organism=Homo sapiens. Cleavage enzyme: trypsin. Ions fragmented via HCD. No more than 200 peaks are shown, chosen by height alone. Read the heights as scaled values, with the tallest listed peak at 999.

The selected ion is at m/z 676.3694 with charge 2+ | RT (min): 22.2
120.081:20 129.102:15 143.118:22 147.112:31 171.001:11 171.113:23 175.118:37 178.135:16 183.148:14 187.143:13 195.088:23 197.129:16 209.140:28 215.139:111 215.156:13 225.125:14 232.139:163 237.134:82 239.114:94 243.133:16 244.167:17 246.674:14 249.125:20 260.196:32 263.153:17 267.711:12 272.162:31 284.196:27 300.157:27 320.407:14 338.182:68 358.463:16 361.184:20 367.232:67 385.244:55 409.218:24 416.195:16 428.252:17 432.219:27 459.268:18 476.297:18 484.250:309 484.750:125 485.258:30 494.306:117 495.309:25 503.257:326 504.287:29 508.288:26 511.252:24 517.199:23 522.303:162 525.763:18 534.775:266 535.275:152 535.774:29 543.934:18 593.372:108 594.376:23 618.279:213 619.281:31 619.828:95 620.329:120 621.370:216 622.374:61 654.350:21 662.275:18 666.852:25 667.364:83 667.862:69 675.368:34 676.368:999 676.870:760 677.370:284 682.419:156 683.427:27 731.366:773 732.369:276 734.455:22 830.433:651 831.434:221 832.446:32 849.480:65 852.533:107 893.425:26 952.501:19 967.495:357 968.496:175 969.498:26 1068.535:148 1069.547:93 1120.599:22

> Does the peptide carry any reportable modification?
Yes; deamidation on N8.

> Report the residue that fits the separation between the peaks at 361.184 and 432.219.
For a gap of 71.035, the match is alanine (A), with residue mass 71.037.

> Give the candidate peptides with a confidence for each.
LGITHVLN[Deamidated]AAEGR, 0.99

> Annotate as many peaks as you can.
{"676.368": "p²⁺", "731.366": "y7", "676.870": "p²⁺+i", "830.433": "y8", "967.495": "y9", "503.257": "y5", "484.250": "y9²⁺", "677.370": "p²⁺+2i", "732.369": "y7+i", "534.775": "y10²⁺", "831.434": "y8+i", "621.370": "b6", "618.279": "y6", "968.496": "y9+i", "232.139": "y2", "522.303": "b5", "535.275": "y10²⁺+i", "1068.535": "y10", "484.750": "y9²⁺+i", "620.329": "y12²⁺+i", "494.306": "a5", "215.139": "int IT", "593.372": "a6", "619.828": "y12²⁺", "239.114": "int TH", "1069.547": "y10+i", "667.364": "p-H2O²⁺", "237.134": "int HV", "667.862": "p-H2O²⁺+i", "338.182": "int THV", "367.232": "b4-H2O", "849.480": "b8", "622.374": "b6+i", "385.244": "b4", "175.118": "y1", "619.281": "y6+i", "272.162": "int GIT", "504.287": "b5-H2O", "535.774": "y10²⁺+2i", "209.140": "int HV-CO", "300.157": "int LN[Deamidated]A", "432.219": "y4", "284.196": "b3", "969.498": "y9+2i", "495.309": "a5+i", "409.218": "int GITH", "171.113": "b2", "594.376": "a6+i", "143.118": "a2", "1120.599": "b11", "734.455": "b7", "361.184": "y3", "525.763": "y10-H2O²⁺", "197.129": "int IT-H2O", "187.143": "int IT-CO"}

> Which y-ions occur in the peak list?
y1, y2, y3, y4, y5, y6, y7, y8, y9, y10 and y12.